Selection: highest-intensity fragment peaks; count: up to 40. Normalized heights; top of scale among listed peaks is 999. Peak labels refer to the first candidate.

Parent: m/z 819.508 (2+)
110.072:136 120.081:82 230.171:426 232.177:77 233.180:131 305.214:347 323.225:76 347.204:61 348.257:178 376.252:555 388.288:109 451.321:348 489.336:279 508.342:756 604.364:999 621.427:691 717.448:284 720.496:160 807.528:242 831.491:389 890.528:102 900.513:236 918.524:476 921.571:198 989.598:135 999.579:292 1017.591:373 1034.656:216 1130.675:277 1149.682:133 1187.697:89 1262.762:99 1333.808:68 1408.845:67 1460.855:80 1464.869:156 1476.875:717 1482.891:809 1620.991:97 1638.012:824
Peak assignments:
- 305.214: tag ion
- 348.257: a1
- 376.252: b1
- 451.321: y1
- 489.336: b2
- 508.342: y2
- 604.364: b3
- 621.427: y3
- 717.448: b4
- 720.496: y4
- 807.528: y5
- 831.491: b5
- 890.528: a6
- 900.513: b6-H2O
- 918.524: b6
- 921.571: y6
- 989.598: a7
- 999.579: b7-H2O
- 1017.591: b7
- 1034.656: y7
- 1130.675: b8
- 1149.682: y8
- 1187.697: b9
- 1262.762: y9
- 1638.012: precursor
Possible identities:
1. [+304.2071]-ALDLNSVLGK[+304.2071] - secure, 99%
Explained intensity: 74%; Bond coverage: 9 of 9; Source protein: Aminoacyl tRNA synthase complex-interacting multifunctional protein 2 (AIMP2, Q13155); Location: 105-114; Specificity: one end was not made by the enzyme

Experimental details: Source organism: Homo sapiens. Proteolytic enzyme: trypsin. MS used: Q Exactive HF-X. Fragment peaks have been charge-reduced to 1+ wherever their charge could be determined.